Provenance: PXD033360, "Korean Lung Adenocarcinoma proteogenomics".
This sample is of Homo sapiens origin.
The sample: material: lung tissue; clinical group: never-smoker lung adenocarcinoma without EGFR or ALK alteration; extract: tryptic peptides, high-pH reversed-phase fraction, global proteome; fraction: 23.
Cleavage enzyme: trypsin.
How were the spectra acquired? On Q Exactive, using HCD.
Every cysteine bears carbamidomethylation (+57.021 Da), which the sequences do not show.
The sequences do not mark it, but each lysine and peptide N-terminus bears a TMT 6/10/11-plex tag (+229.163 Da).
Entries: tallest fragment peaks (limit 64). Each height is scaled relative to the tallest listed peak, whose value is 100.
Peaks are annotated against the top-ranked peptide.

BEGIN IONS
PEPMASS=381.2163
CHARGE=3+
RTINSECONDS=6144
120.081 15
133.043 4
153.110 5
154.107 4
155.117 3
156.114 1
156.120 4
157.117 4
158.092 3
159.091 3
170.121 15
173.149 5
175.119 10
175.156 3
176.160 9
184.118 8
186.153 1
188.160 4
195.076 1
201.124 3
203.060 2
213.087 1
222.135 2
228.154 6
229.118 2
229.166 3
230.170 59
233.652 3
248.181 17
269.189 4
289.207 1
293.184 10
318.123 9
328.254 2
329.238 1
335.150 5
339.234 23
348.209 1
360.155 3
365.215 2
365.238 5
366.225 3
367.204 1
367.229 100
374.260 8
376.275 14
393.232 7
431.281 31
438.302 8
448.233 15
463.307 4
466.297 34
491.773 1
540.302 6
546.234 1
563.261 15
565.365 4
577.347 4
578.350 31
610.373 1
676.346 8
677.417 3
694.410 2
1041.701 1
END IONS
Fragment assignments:
133.043 imm C(cam)
158.092 y(1)-NH3
175.119 y(1)
184.118 b(1)²⁺
201.124 LD-CO internal
229.118 LD internal
230.170 tag ion
233.652 b(2)²⁺
318.123 y(2)-NH3
335.150 y(2)
339.234 a(1)
367.229 b(1)
438.302 a(2)
448.233 y(3)
466.297 b(2)
546.234 y(4)-NH3
563.261 y(4)
676.346 y(5)
694.410 b(4)
Matches:
#1 HVLDLCR - 0.99
Elemental formula: C46[13C]4H85N14[15N]O13S | Monoisotopic mass: 1140.6277 Da | Mass error: -0.5 ppm | Explained intensity: 55% | Protein match: Exostosin-like 3 (EXTL3, O43909) | Protein positions: 78-84 | Protein's organism: Homo sapiens | Measured neutral mass: 1140.627 Da | Order not shown by the fragments: none